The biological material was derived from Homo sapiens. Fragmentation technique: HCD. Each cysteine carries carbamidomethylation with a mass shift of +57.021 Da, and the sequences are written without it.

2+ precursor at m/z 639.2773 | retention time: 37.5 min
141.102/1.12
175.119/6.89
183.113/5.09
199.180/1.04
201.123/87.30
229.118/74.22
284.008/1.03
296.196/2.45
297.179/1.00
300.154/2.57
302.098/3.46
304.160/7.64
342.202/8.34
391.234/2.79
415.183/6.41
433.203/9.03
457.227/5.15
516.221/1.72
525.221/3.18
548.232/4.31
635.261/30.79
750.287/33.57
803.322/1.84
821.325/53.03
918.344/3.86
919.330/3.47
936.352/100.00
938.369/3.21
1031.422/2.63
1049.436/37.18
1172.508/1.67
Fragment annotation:
936.352  y8
201.123  a2
229.118  b2
821.325  y7
1049.436  y9
750.287  y6
635.261  y5
433.203  y3
342.202  b3
304.160  y2
175.119  y1
415.183  LDAD internal
457.227  b4
548.232  y4
918.344  y8-18
919.330  y8-17
302.098  DAD internal
525.221  y9(2+)
1031.422  y9-18
300.154  LDA internal
803.322  y7-18
516.221  y9-18(2+)
Hits: {"DLLDADSDEER": 0.99}
Mods: none; Precursor mass error: -1.5 ppm; Bonds covered: 9 of 10; Protein's organism: Homo sapiens